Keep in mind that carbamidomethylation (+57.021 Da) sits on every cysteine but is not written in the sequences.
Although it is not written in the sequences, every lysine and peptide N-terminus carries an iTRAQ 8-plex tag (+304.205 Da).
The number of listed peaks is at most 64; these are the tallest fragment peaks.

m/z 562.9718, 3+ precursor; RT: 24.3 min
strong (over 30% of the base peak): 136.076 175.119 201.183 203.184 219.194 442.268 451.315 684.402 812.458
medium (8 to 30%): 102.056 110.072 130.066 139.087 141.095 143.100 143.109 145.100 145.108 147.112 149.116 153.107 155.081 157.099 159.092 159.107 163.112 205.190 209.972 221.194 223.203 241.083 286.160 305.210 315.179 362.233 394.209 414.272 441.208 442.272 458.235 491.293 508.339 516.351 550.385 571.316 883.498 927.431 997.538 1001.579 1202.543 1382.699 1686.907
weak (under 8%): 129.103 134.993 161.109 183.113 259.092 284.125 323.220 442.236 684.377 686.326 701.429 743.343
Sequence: WLRPSGPMPADR
Confidence in the match: 0.90
Elemental formula: C68[13C]7H119N22[15N]O19S; Bond coverage: 6 of 11; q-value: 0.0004; From protein: L1 cell adhesion molecule (L1CAM, A0ABI7VRW1); Protein positions: 515-526; Measured neutral mass: 1685.894 Da; Order taken from the database: L2-R3, P4-S5, P7-M8, P9-D11
Fragment assignments: 159.092 -> imm(W) | 175.119 -> y1 | 305.210 -> tag ion | 441.208 -> y4-NH3 | 458.235 -> y4 | 491.293 -> b1 | 686.326 -> y6 | 743.343 -> y7 | 927.431 -> y9 | 1001.579 -> b6 | 1686.907 -> prec

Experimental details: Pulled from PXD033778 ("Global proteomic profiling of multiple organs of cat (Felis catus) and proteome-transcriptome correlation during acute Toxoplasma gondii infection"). The sample under study is from Felis catus. Conditions of this sample: time: 7 days post-infection. The proteins underwent trypsin digestion. Measured on TripleTOF 5600.